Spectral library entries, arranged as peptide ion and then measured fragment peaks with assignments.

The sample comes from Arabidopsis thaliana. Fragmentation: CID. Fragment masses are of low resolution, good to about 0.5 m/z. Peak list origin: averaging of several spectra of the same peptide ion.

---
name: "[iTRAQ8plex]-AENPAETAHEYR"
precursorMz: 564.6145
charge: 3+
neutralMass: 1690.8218
masses: [201.2, 302.8, 338.2, 339.2, 350.4, 358.8, 376.3, 388.1, 389.0, 418.3, 444.3, 451.4, 467.1, 468.0, 470.6, 476.9, 500.4, 505.4, 509.3, 521.9, 527.5, 528.7, 529.9, 530.9, 536.4, 537.2, 538.1, 538.9, 541.1, 542.8, 543.8, 546.5, 547.6, 548.4, 549.5, 550.2, 551.2, 552.6, 553.3, 554.3, 555.4, 556.5, 557.3, 579.2, 580.5, 583.7, 593.1, 602.6, 604.3, 605.4, 613.6, 614.7, 619.3, 620.5, 621.6, 630.7, 637.9, 638.6, 644.1, 650.1, 661.3, 663.5, 664.4, 668.8, 675.3, 676.4, 677.8, 678.5, 682.4, 685.6, 692.2, 693.3, 694.4, 695.2, 696.1, 714.7, 735.2, 736.4, 737.4, 738.2, 753.9, 759.5, 763.6, 764.5, 765.3, 766.2, 767.2, 771.4, 772.8, 773.8, 774.5, 775.3, 776.4, 777.4, 787.5, 905.5, 906.5, 916.4, 919.5, 1088.7]
heights: [6, 10, 26, 5, 5, 11, 7, 5, 5, 9, 4, 9, 6, 4, 5, 6, 17, 9, 7, 7, 5, 100, 7, 10, 7, 15, 12, 4, 5, 6, 5, 8, 7, 13, 10, 6, 6, 12, 14, 11, 6, 5, 7, 4, 5, 4, 6, 7, 21, 7, 9, 4, 56, 15, 6, 8, 15, 13, 7, 7, 6, 6, 5, 5, 10, 8, 30, 13, 5, 10, 8, 7, 58, 35, 4, 5, 6, 10, 13, 6, 5, 7, 5, 4, 17, 25, 7, 4, 13, 16, 10, 17, 33, 12, 8, 17, 7, 6, 5, 5]
ion: [null, "y4^2 or y7^3", "y2", null, null, "y9^3 or b4^2", "b1", null, null, null, null, null, null, null, null, null, "b7-H2O^2", "b2", "b7^2", null, null, null, null, null, null, "y9^2", null, null, null, null, null, null, null, null, null, null, null, null, null, null, null, null, null, null, null, null, null, null, "y4", "y4 iso1", "b9^2", null, "b3", "b3 iso1", null, null, null, null, null, null, null, null, null, null, "y5", null, "b10^2", null, null, null, null, null, null, null, null, null, null, null, null, null, null, null, null, null, null, null, null, null, null, null, null, null, "y6", "y6 iso1", "b5", "y7", "y7 iso1", "b6", null, "b8"]
Probability: 99%

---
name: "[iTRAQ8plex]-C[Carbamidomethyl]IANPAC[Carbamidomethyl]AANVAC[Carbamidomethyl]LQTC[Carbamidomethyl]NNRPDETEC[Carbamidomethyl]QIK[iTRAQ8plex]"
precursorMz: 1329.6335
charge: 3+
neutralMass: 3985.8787
masses: [451.4, 465.3, 578.4, 649.5, 762.8, 763.5, 764.5, 931.6, 1035.9, 1082.6, 1090.5, 1162.9, 1193.8, 1194.8, 1211.1, 1211.7, 1212.8, 1233.8, 1235.9, 1236.6, 1257.7, 1271.5, 1272.5, 1274.5, 1276.4, 1282.9, 1283.8, 1284.7, 1294.2, 1299.4, 1300.2, 1369.2, 1378.0, 1380.9, 1388.6, 1389.4, 1390.1, 1390.9, 1413.7, 1423.7, 1445.5, 1446.8, 1447.8, 1449.0, 1517.9, 1519.0, 1520.0, 1521.0, 1529.1, 1568.7, 1569.6, 1604.6, 1605.6, 1613.0, 1613.7, 1614.6, 1648.6, 1661.3, 1662.2, 1669.8, 1670.6, 1671.7, 1705.3, 1706.2, 1706.9, 1711.5, 1712.7, 1713.6, 1714.6, 1753.7, 1754.9, 1760.9, 1762.1, 1763.3, 1764.1, 1769.3, 1770.2, 1771.3, 1778.0, 1825.6, 1833.5, 1834.3, 1835.2, 1836.1, 1842.3, 1843.3, 1844.2, 1875.8, 1876.7, 1877.8, 1884.9, 1885.7, 1886.7, 1913.9, 1914.9, 1915.9, 1921.0, 1922.1, 1923.4, 1924.4]
heights: [13, 10, 9, 14, 9, 33, 15, 9, 15, 9, 10, 9, 16, 8, 9, 34, 17, 10, 12, 10, 7, 30, 8, 8, 9, 21, 15, 7, 9, 7, 14, 8, 8, 12, 33, 55, 28, 11, 7, 14, 7, 20, 14, 16, 11, 9, 7, 7, 13, 12, 14, 19, 14, 30, 49, 24, 8, 9, 8, 13, 32, 12, 16, 28, 9, 7, 13, 10, 8, 8, 8, 9, 27, 18, 10, 38, 37, 7, 9, 7, 29, 37, 18, 7, 79, 100, 31, 8, 9, 10, 19, 27, 18, 11, 12, 12, 12, 12, 25, 11]
ion: ["y1", "b1", "b2", "b3", null, "b4", "b4 iso1", "b6", null, "y6", null, null, null, null, null, "y7", "y7 iso1", "b9", "y17^2", null, null, "y18^2", null, null, null, "b20^2", null, null, null, null, null, null, "y20^2", null, "b22^2", null, null, null, null, "y9", null, "b11", "b11 iso1", "y22^2", "b12", "b12 iso1", null, null, "y23^2", null, null, null, null, "y25^2", null, null, "b26^2", null, null, "y26^2", null, null, "y27^2", null, null, null, "b27^2", null, null, null, null, null, "y28^2", null, null, "b28^2", null, null, null, null, null, null, null, null, null, null, null, null, null, null, null, null, null, null, null, null, null, null, null, null]
Probability: 99%